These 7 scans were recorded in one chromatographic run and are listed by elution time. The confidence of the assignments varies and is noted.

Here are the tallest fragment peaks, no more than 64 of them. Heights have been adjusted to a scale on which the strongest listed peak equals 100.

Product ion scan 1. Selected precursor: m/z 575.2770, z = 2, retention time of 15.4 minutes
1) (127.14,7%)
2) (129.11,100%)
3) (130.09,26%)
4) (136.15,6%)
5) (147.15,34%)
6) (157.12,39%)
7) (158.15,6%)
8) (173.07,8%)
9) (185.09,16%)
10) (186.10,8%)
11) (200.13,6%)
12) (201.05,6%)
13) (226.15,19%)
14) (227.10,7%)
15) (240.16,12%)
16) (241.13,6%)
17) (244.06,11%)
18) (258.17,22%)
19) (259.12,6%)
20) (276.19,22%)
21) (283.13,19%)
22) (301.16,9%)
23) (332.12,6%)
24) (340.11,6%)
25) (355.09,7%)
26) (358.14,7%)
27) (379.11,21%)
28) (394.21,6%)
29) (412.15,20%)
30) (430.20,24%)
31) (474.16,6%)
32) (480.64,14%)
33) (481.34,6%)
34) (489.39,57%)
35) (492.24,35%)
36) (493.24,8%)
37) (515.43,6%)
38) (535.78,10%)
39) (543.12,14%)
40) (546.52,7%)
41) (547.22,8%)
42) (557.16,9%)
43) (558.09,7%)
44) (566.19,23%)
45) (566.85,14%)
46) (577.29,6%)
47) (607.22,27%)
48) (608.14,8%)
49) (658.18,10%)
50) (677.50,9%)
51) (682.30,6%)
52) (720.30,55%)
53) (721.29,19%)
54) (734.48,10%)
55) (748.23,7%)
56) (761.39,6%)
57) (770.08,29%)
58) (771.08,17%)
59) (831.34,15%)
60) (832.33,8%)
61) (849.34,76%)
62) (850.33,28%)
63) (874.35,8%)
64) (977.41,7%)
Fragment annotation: 147.15 = y1; 276.19 = y2; 379.11 = y3; 492.24 = y4; 607.22 = y5; 720.30 = y6; 849.34 = y7; 977.41 = y8; 489.39 = y8^2; 547.22 = y9^2; 173.07 = b2; 301.16 = b3; 430.20 = b4; 543.12 = b5; 658.18 = b6; 874.35 = b8; 129.11 = y1-H2O; 258.17 = y2-H2O; 474.16 = y4-H2O; 831.34 = y7-H2O; 283.13 = b3-H2O; 412.15 = b4-H2O; 566.19 = p-H2O^2; 493.24 = y4 13C; 608.14 = y5 13C; 721.29 = y6 13C; 850.33 = y7 13C
Best candidate: GDKELDLCEK
Probability correct: 99%
Formula: C47H80N12O19S
Bond coverage: 9 of 9
Precursor neutral mass: 1148.539 Da
Order taken from the database: none

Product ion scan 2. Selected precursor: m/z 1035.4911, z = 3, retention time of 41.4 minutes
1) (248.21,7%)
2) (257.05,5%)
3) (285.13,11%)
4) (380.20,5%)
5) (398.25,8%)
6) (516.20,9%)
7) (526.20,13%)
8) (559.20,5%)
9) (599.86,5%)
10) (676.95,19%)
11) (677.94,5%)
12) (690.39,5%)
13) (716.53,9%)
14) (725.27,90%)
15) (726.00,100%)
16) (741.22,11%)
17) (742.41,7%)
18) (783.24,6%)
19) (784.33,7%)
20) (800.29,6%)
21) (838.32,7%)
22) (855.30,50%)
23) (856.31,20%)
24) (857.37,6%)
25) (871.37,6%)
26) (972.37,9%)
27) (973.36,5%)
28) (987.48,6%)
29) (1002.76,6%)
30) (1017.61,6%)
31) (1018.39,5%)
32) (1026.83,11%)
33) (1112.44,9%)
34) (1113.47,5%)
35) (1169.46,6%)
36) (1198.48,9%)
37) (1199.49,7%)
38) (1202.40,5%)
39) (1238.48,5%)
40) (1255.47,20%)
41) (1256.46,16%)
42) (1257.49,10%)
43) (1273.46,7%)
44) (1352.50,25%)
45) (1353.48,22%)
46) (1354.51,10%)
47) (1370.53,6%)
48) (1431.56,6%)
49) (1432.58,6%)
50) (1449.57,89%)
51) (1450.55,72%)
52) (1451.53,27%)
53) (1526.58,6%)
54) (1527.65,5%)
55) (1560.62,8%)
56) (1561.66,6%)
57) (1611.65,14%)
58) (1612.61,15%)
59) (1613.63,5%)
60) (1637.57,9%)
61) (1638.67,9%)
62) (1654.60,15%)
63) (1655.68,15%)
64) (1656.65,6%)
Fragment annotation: 248.21 = y2; 784.33 = y7; 871.37 = y8; 972.37 = y9; 1198.48 = y11; 599.86 = y11^2; 1255.47 = y12; 1352.50 = y13; 676.95 = y13^2; 1449.57 = y14; 725.27 = y14^2; 285.13 = b2; 398.25 = b3; 526.20 = b4; 741.22 = b6; 1526.58 = b13; 1654.60 = b14; 1238.48 = y12-NH3; 1431.56 = y14-H2O; 1560.62 = y15-NH3; 380.20 = b3-H2O; 838.32 = b7-H2O; 257.05 = a2; 973.36 = y9 13C; 1199.49 = y11 13C; 1256.46 = y12 13C; 1450.55 = y14 13C; 1527.65 = b13 13C; 1561.66 = y15-NH3 13C; 1655.68 = b14 13C
Best candidate: HFIQSQN(+0.98)PC(+57.02)GSRLQPPGPETSSFSSQTK at M+1
Probability correct: 55%
Next best: HFIQSQ(+0.98)NPC(+57.02)GSRLQPPGPETSSFSSQTK at M+1 - 25%; HFIQSQNPC(+57.02)GSRLQ(+0.98)PPGPETSSFSSQTK at M+1 - 10%
Precursor neutral mass: 3103.451 Da (M+1 peak)

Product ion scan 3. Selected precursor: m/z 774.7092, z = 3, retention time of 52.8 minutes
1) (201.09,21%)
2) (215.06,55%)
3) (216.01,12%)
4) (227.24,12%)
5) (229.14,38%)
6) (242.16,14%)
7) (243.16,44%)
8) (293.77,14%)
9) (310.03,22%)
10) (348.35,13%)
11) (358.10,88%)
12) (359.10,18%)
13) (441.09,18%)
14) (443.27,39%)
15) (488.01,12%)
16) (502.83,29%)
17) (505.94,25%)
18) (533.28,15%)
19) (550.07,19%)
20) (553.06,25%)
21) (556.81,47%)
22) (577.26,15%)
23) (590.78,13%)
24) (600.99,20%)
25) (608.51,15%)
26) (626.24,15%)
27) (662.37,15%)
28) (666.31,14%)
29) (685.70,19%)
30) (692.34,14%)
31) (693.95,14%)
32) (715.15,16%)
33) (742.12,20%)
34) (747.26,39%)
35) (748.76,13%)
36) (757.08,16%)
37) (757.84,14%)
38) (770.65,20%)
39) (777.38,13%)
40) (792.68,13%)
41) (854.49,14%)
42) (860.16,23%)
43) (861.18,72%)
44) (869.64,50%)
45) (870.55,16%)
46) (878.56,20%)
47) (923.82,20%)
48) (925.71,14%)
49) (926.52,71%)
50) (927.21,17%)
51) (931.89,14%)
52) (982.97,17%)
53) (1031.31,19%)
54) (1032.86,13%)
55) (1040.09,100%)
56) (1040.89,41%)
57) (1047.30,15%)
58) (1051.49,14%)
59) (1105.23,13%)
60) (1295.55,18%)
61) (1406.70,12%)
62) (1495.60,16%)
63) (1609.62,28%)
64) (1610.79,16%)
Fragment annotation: 310.03 = y2; 553.06 = y4; 666.31 = y5; 1051.49 = y8; 590.78 = y9^2; 1295.55 = y10; 1609.62 = y13; 869.64 = y14^2; 925.71 = y15^2; 982.97 = y16^2; 1040.09 = y17^2; 693.95 = y17^3; 243.16 = b2; 358.10 = b3; 777.38 = y6-NH3; 215.06 = a2; 359.10 = b3 13C; 1610.79 = y13 13C
Best candidate: LEDLLQDAQDEKEQLNEYK at M+1
Probability correct: 60%
Next best: LEDLLQDAQ(+0.98)DEKEQLNEYK - 20%; LEDLLQ(+0.98)DAQDEKEQLNEYK - 5%
Precursor neutral mass: 2321.106 Da (M+1 peak)

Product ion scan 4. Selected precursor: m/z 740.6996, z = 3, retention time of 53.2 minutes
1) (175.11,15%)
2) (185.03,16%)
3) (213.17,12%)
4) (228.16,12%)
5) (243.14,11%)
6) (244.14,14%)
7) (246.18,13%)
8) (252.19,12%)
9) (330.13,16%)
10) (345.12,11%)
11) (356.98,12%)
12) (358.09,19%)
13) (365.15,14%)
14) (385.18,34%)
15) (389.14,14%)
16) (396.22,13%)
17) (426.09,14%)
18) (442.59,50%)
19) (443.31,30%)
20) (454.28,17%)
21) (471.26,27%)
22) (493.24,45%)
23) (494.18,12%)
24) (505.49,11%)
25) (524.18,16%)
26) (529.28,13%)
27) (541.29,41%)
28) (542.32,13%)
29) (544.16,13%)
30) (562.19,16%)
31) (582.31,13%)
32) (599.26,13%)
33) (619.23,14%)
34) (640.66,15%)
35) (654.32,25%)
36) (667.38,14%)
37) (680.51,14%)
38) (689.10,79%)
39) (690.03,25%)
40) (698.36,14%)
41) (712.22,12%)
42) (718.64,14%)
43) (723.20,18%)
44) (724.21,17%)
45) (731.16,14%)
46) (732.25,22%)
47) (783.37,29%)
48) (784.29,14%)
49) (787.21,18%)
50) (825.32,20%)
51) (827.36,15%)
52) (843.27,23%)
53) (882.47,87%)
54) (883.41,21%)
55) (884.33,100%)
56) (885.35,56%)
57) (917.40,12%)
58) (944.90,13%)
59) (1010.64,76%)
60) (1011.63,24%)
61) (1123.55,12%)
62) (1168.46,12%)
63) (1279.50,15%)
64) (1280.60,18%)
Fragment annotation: 175.11 = y1; 246.18 = y2; 619.23 = y5; 787.21 = y7; 884.33 = y8; 442.59 = y8^2; 1279.50 = y12; 640.66 = y12^2; 689.10 = y13^2; 562.19 = b6; 843.27 = b9; 356.98 = y3-H2O; 358.09 = y3-NH3; 544.16 = b6-H2O; 825.32 = b9-H2O; 885.35 = y8 13C
Best candidate: C(+57.02)TAGATPLAPPGLQPPAEDEAR at M+1
Probability correct: 90%
Formula: C94H151N27O33S
Bond coverage: 8 of 21
Precursor neutral mass: 2219.077 Da (M+1 peak)
Order taken from the database: C1-T6, P7-A9, P11-Q14, P16-A17, E18-E20

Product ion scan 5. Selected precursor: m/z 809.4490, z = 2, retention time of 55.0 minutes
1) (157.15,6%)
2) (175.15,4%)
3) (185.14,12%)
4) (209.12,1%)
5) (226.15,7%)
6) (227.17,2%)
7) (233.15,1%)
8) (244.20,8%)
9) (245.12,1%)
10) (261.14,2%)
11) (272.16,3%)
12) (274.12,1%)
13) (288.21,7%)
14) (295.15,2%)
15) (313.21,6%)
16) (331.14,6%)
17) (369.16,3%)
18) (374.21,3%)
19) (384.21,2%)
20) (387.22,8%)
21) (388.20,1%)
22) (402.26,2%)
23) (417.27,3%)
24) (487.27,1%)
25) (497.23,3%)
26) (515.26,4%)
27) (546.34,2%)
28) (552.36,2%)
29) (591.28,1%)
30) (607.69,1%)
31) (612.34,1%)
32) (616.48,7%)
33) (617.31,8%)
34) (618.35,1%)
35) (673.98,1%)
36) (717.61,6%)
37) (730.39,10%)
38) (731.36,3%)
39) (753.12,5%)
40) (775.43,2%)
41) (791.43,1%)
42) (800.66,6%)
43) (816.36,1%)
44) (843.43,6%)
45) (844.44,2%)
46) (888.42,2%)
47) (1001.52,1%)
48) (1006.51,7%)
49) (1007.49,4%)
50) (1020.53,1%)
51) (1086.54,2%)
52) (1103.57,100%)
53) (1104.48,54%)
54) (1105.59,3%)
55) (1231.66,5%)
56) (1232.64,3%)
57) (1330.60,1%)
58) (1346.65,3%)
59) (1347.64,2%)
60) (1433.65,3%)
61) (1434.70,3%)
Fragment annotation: 175.15 = y1; 288.21 = y2; 417.27 = y3; 617.31 = y5; 730.39 = y6; 843.43 = y7; 1006.51 = y8; 1103.57 = y9; 1231.66 = y10; 616.48 = y10^2; 1346.65 = y11; 1433.65 = y12; 717.61 = y12^2; 753.12 = y13^2; 185.14 = b2; 272.16 = b3; 387.22 = b4; 515.26 = b5; 612.34 = b6; 775.43 = b7; 888.42 = b8; 1001.52 = b9; 369.16 = b4-H2O; 497.23 = b5-H2O; 244.20 = a3; 388.20 = b4 13C; 618.35 = y5 13C; 731.36 = y6 13C; 844.44 = y7 13C; 1007.49 = y8 13C; 1104.48 = y9 13C; 1232.64 = y10 13C; 1347.64 = y11 13C; 1434.70 = y12 13C
Best candidate: LASDKPYILAEELR
Probability correct: 99%
Formula: C73H120N18O23
Bond coverage: 12 of 13
Precursor neutral mass: 1616.883 Da
Specificity: one end was not made by the enzyme
Order taken from the database: A10-E11

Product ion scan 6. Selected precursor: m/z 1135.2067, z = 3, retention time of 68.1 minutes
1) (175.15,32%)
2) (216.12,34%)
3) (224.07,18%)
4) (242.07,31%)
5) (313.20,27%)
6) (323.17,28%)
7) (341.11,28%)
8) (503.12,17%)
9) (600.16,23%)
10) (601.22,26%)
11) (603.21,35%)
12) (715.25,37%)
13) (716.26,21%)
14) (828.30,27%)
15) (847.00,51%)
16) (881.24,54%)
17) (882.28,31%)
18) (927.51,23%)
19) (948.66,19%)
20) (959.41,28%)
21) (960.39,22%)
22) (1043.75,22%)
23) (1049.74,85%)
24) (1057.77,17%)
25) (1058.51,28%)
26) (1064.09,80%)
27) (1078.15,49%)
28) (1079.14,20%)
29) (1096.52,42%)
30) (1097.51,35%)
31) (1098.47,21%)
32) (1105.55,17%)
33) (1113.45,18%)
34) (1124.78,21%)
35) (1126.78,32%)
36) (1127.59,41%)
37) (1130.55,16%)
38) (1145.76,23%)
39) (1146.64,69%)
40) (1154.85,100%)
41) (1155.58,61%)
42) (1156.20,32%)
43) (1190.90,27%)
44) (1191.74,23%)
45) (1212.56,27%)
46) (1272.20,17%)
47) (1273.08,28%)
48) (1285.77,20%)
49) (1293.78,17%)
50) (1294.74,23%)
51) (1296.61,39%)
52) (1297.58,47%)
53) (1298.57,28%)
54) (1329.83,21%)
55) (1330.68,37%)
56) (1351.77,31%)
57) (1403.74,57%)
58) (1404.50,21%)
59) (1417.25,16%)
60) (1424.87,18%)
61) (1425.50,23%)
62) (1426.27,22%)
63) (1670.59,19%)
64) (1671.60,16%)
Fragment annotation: 175.15 = y1; 601.22 = y5; 715.25 = y6; 828.30 = y7; 959.41 = y8; 1296.61 = y11; 948.66 = y16^2; 1212.56 = y21^2; 1293.78 = y22^2; 1424.87 = y24^2; 216.12 = b2; 313.20 = b3; 1096.52 = y9 or b10; 1145.76 = b21-H2O^2 or y20-H2O^2; 1154.85 = y20^2 or b21^2; 716.26 = y6 13C; 960.39 = y8 13C
Best candidate: TNPGSVFDYDPAEDN(+0.98)IQSRSLHMINVQAQR
Probability correct: 30%
Next best: TNPGSVFDYDPAEDNIQ(+0.98)SRSLHMINVQAQR - 25%; TNPGSVFDYDPAEDNIQSR(+0.98)SLHMINVQAQR - 10%; TNPGSVFDYDPAEDNIQSRSLHMIN(+0.98)VQAQR - 10%; anything else - 25%
The fragments leave the site open.
Precursor neutral mass: 3402.598 Da

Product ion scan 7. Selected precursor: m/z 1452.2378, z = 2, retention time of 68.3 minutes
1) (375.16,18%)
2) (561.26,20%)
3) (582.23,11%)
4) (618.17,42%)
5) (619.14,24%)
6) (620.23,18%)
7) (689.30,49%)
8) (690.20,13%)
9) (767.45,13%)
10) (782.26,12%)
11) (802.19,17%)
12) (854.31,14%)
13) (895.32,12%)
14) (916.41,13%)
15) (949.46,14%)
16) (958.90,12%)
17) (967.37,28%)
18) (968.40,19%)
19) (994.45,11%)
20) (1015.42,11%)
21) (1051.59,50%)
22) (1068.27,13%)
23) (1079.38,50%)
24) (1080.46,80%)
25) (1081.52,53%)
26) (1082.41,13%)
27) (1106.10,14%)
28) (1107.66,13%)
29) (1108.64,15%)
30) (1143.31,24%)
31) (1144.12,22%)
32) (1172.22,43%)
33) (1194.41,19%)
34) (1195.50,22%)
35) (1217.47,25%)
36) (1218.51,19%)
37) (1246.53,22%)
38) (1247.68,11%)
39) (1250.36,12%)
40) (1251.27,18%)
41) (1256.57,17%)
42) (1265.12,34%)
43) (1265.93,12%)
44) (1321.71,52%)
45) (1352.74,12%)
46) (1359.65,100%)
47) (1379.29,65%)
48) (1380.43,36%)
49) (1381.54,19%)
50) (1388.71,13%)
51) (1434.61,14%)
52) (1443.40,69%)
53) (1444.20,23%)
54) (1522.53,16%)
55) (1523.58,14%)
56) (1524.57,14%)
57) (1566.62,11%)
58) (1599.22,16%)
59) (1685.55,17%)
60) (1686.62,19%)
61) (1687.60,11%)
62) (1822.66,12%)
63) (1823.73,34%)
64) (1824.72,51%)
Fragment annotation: 375.16 = y3; 561.26 = y4; 618.17 = y5; 689.30 = y6; 802.19 = y7; 916.41 = y8; 1079.38 = y9; 1194.41 = y10; 1522.53 = y14; 1685.55 = y15; 1822.66 = y16; 1246.53 = y22^2; 1359.65 = y24^2; 620.23 = b6; 854.31 = b8; 967.37 = b9; 1080.46 = b10; 1217.47 = b11; 1823.73 = b17; 1107.66 = b20^2; 949.46 = b9-H2O; 1434.61 = b13-NH3; 1443.40 = p-NH3^2; 690.20 = y6 13C; 968.40 = b9 13C; 1081.52 = b10 13C; 1218.51 = b11 13C; 1523.58 = y14 13C; 1686.62 = y15 13C
Best candidate: GKPEAHFSLIHYAGTVDYNIAGWLDK at M+1
Probability correct: 90%
Next best: GKPEAHFSLIHYAGTVDYN(+0.98)IAGWLDK - 5%
Deamidation and a 13C precursor both add about 1 Da.
Formula: C135H196N34O38
Bond coverage: 16 of 25
Precursor neutral mass: 2902.461 Da (M+1 peak)
Order taken from the database: G1-K2, P3-E4, A5-H6, F7-S8, A13-V16, L24-K26

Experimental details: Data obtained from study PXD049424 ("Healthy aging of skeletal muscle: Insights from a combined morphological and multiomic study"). The sample is from Homo sapiens. Label-free proteomic profiling of healthy human skeletal muscle biopsies from two groups, to describe molecular differences in muscle under physiological conditions. The proteomes of the two groups were compared as part of a combined morphological, transcriptomic and proteomic study. The sample: material: skeletal muscle biopsy; clinical group: healthy (no neuromuscular disorder); extract: whole tissue protein lysate, tryptic digest. Proteins were proteolysed with trypsin. The fragmentation method was HCD, and the measurements were made on Orbitrap Fusion Lumos. Fragment masses are of low resolution, good to about 0.5 m/z.